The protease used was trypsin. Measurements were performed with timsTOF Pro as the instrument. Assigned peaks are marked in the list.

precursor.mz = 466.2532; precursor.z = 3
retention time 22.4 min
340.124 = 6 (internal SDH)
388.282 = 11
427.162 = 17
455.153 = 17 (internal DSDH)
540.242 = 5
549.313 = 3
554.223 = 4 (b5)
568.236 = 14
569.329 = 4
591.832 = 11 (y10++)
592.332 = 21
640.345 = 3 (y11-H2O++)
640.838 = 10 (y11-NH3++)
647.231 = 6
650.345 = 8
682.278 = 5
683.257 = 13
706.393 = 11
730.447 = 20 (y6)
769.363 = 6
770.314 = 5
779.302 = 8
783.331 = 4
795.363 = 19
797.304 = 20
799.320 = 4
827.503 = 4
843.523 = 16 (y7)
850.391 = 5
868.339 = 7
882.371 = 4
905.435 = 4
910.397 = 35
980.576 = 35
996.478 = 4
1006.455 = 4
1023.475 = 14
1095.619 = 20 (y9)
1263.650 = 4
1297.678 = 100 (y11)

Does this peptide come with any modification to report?
No.

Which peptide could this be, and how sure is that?
VDSDHIDNLIKK
Confidence: 99%

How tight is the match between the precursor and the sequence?
The calculated m/z is 466.2525, so the error is +1.4 ppm.

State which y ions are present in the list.
y6, y7, y9, y10 and y11.

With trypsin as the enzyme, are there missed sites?
1 skipped, after K11.